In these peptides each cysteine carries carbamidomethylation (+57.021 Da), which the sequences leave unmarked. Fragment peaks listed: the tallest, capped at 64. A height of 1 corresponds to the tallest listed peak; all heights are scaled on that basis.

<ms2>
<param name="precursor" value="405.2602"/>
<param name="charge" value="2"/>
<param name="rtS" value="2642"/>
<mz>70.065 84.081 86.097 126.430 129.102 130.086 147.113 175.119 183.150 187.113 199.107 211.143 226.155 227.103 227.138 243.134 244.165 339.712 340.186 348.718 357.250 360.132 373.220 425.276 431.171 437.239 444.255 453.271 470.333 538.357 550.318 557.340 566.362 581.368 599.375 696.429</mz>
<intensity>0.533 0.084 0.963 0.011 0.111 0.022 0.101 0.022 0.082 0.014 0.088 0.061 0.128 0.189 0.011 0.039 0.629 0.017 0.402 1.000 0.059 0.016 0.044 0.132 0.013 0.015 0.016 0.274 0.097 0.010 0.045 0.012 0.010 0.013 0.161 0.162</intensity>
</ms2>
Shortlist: {"LPELIPK": "50%", "LPELLPK": "50%"}
Measured neutral mass: 808.506 Da
Interpreted peaks under the best match: {"Imm-P": 70.065, "Imm-K-NH3": 84.081, "Imm-L/I": 86.097, "y1-H2O": 129.102, "y1-NH3": 130.086, "y1": 147.113, "a2": 183.150, "internal PE-CO": 199.107, "b2": 211.143, "y2-H2O": 226.155, "internal PE": 227.103, "y2-NH3": 227.138, "internal EL": 243.134, "y2": 244.165, "y6-H2O^2": 339.712, "b3": 340.186, "y6^2": 348.718, "y3": 357.250, "a4": 425.276, "b4": 453.271, "y4": 470.333, "y5-H2O": 581.368, "y5": 599.375, "y6": 696.429}
Probably co-isolated: ACQALILAPTR (3+), giving y1 175.119, b3 360.132, y3 373.220, b4 431.171, y4 444.255, y5 557.340

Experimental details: The sample was sourced from Sordaria macrospora. Experimental condition: strain: R19027 (wild type); genotype: wild type; genome: PRJNA391581; material: mycelium; time: 7 days; medium: BMM liquid medium; method: trypsin digestion, pH 8. The proteins were cleaved with trypsin.